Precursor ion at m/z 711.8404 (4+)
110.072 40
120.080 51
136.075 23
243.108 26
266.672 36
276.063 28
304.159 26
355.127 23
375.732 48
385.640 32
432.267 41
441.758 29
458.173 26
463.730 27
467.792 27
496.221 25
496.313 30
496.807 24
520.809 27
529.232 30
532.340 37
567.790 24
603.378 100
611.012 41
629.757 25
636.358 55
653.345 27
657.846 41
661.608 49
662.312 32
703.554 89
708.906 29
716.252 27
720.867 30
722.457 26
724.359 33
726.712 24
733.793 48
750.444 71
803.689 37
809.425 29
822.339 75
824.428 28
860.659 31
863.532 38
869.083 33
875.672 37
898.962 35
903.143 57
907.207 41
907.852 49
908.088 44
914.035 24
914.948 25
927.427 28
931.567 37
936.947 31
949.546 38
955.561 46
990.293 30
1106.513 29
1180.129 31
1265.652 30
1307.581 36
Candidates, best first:
1. (+304.21)-VQAFLAEC(+57.02)DTVEQNIC(+57.02)QETER (confidence 0.90)
PTMs: a TMTpro tag on the N-terminus, carbamidomethylation on C8 and carbamidomethylation on C16
Calculated mass: 2843.3390 Da
Error: -2.3 ppm
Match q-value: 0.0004
Protein: BAG family molecular chaperone regulator 1 (BAG1, Q99933)
Residues: 315-335
Species: Homo sapiens
Neutral mass: 2843.332 Da
Order taken from the database: V1-Q2, A6-I15, Q17-T19, E20-R21
Peak assignments:
mz,ion
120.080,imm F
304.159,y2
532.340,b2
603.378,b3
662.312,y5
750.444,b4
822.339,y6
863.532,b5

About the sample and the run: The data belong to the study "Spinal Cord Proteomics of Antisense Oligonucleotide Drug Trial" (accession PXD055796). Sample origin: Homo sapiens. Sample conditions: run type: fraction series; material: spinal cord tissue; extract: high-pH reversed-phase peptide fraction; fraction: 56. Digestion was done with trypsin. Mass spectrometer: Orbitrap Astral. Fragmentation method: HCD.